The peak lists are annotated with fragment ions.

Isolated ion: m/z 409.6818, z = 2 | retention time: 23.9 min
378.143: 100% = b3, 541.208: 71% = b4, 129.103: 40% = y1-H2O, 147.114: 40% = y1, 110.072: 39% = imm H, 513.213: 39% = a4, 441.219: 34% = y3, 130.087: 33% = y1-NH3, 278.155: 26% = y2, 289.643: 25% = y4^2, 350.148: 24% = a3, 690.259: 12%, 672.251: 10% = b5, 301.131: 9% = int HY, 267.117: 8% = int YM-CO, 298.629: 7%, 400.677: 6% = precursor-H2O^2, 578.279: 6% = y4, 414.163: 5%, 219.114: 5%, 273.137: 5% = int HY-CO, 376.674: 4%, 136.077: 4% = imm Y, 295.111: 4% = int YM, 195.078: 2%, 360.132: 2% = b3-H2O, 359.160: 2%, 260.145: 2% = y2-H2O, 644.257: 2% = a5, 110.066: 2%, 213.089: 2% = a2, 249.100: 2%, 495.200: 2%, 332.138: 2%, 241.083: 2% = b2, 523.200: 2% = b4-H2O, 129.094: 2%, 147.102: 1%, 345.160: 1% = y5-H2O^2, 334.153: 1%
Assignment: [Gln->pyro-Glu]-QEHYMK, 95%
Modified residues: cyclisation to pyroglutamate on the N-terminus | Precursor neutral mass: 817.349 Da

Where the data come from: The sample was obtained from Homo sapiens. Proteins were cut into peptides with trypsin. Ions fragmented via HCD.